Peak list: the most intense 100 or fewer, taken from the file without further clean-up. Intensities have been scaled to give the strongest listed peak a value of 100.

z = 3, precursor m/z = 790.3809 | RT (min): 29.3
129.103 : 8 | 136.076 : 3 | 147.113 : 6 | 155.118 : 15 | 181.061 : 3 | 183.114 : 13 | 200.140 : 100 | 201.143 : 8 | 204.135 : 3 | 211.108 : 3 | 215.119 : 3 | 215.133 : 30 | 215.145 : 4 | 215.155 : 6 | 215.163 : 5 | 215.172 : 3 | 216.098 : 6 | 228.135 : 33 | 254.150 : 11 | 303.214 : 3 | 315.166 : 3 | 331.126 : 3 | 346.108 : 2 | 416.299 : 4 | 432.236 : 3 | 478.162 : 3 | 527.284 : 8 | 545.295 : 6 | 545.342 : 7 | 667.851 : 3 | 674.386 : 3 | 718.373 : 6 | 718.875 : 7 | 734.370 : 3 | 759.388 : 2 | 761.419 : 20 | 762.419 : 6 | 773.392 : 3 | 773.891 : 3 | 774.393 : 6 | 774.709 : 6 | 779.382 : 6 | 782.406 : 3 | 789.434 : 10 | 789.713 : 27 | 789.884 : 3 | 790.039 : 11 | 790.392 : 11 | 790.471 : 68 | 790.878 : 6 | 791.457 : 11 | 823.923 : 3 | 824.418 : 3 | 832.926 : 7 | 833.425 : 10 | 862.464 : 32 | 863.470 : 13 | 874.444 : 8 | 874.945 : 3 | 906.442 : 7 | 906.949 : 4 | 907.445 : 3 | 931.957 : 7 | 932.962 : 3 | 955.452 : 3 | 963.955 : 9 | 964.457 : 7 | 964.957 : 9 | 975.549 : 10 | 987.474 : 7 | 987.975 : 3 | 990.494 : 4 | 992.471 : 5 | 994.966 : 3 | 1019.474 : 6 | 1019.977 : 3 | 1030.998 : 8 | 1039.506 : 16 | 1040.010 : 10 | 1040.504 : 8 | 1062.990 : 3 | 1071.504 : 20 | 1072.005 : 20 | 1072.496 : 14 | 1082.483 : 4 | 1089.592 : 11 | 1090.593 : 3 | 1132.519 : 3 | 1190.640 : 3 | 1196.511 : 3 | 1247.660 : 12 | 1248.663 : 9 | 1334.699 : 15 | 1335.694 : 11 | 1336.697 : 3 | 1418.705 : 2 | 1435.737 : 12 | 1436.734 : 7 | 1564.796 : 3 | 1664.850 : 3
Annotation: 129.103 y_1-18, 147.113 y_1, 200.140 a_2, 201.143 a_2 isotope, 211.108 b_2-17, 216.098 internal-SQ, 228.135 b_2, 303.214 y_2, 315.166 b_3, 331.126 internal-SQD, 416.299 y_3, 478.162 internal-SQDM[+15.9949], 545.295 y_9^2, 545.342 y_4, 667.851 y_12^2, 674.386 y_5, 718.373 y_13^2, 718.875 y_13^2 isotope, 761.419 y_6, 762.419 y_6 isotope, 773.392 y_14-18^2, 773.891 y_14-18^2 isotope, 782.406 y_14^2, 823.923 y_15-18^2, 824.418 y_15-18^2 isotope, 832.926 y_15^2, 833.425 y_15^2 isotope, 862.464 y_7, 863.470 y_7 isotope, 874.444 y_16-64^2, 874.945 y_16-64^2 isotope, 906.442 y_16^2, 906.949 y_16^2 isotope, 907.445 y_16^2 2nd isotope, 931.957 y_17-64^2, 955.452 y_17-17^2, 963.955 y_17^2, 964.457 y_17^2 isotope, 964.957 y_17^2 2nd isotope, 975.549 y_8, 1019.474 y_18-17^2, 1019.977 y_18-17^2 isotope, 1039.506 y_19-64^2, 1040.010 y_19-64^2 isotope, 1040.504 y_19-64^2 2nd isotope, 1071.504 y_19^2, 1072.005 y_19^2 isotope, 1089.592 y_9, 1090.593 y_9 isotope, 1190.640 y_10, 1247.660 y_11, 1248.663 y_11 isotope, 1334.699 y_12, 1335.694 y_12 isotope, 1336.697 y_12 2nd isotope, 1418.705 y_13-17, 1435.737 y_13, 1436.734 y_13 isotope, 1664.850 y_15
Interpretation: NISQDM[+15.9949]TQTSGTNLTSEELRK - 99%
Mods: oxidation on M6 | Theoretical neutral mass: 2368.1176 Da | Share of listed intensity explained: 62% | Bond coverage: 19 of 20 | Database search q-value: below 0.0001 | Protein: Ataxin-3 (ATXN3, P54252) | Residues: 263-283 | Taxon: Homo sapiens | Measured neutral mass: 2368.121 Da

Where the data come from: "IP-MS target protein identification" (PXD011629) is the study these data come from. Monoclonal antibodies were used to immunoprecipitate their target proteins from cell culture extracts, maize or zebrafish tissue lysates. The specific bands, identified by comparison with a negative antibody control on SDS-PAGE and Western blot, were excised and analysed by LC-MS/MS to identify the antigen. The sample: material: SDS-PAGE gel band of immunoprecipitate; treatment: immunoprecipitation with monoclonal antibody; extract: antibody pull-down, in-gel digest. Cleaved with trypsin. The spectra were recorded with HCD fragmentation.